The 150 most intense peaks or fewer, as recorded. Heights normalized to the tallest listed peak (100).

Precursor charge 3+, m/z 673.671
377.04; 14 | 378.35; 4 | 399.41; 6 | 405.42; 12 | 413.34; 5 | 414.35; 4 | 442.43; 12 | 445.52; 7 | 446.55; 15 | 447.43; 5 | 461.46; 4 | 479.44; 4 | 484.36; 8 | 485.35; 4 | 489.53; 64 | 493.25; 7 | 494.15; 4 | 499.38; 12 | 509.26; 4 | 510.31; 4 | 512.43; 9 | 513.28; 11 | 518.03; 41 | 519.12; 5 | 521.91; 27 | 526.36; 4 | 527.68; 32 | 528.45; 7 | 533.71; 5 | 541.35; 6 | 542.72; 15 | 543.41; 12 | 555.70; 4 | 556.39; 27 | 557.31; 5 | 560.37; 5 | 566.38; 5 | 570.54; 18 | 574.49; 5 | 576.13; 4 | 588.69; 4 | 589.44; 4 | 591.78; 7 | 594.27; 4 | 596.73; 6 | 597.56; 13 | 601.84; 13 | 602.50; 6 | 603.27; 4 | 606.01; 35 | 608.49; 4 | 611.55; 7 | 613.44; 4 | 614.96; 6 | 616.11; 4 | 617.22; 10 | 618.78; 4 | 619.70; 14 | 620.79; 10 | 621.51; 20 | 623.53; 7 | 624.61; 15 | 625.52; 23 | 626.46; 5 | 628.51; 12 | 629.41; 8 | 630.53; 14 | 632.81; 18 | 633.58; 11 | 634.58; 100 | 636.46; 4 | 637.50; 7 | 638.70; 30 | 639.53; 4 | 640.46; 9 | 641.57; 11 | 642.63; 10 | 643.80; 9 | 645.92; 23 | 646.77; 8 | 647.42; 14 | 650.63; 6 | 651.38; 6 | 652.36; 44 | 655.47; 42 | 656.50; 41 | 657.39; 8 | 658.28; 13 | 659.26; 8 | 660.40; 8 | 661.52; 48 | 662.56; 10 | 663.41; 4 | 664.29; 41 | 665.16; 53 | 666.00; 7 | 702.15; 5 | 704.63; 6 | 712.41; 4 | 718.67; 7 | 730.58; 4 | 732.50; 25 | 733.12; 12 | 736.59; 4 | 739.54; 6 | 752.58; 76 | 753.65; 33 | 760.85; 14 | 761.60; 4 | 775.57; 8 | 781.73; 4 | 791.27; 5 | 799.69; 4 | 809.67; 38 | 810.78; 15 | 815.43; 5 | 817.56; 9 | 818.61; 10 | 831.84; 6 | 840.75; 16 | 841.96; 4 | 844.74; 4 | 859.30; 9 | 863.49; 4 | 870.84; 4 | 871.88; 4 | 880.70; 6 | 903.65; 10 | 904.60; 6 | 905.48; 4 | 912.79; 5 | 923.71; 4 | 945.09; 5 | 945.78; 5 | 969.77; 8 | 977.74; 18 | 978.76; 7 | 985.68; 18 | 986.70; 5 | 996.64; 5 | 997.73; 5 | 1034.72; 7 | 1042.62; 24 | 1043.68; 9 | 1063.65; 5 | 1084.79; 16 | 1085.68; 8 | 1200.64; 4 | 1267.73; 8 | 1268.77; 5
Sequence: [+57.0215]-SGDRGETGPAGPAGPVGPVGAR
Reliability: 30%
Lower-ranked matches: SGD[+57.0215]RGETGPAGPAGPVGPVGAR (confidence 25%); SGDRGE[+57.0215]TGPAGPAGPVGPVGAR (confidence 15%)
The site of the modification is ambiguous.
Neutral mass: 2017.991 Da
Explained peaks (first sequence): 634.58 is b14²⁺; 752.58 is y8; 489.53 is y11²⁺; 655.47 is y7; 518.03 is y12²⁺; 809.67 is y9 or b18²⁺; 606.01 is b13²⁺; 753.65 is y8 isotope; 556.39 is y6; 521.91 is b11²⁺; 732.50 is b16²⁺ or a7; 1042.62 is b11; 570.54 is b12²⁺; 985.68 is b10; 977.74 is y11; 377.04 is y8²⁺; 630.53 is y15²⁺; 601.84 is y14²⁺; 405.42 is y9²⁺; 499.38 is y5; 817.56 is b8; 859.30 is b19²⁺; 1043.68 is b11 isotope; 512.43 is b5-H2O; 1267.73 is b14; 1034.72 is y12; 978.76 is y11 isotope; 880.70 is y10; 986.70 is b10 isotope; 557.31 is y6 isotope; 1268.77 is b14 isotope

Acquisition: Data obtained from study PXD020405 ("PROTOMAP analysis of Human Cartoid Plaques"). The sample material stems from Homo sapiens. Conditions of this sample: material: carotid atherosclerotic plaque tissue; clinical group: carotid atherosclerosis; method: SDS-PAGE in-gel tryptic digest, label-free LC-MS/MS; fraction: gel band 1. Protease: trypsin. Fragmentation mode: CID. Expect fragment mass errors of up to 0.5 m/z.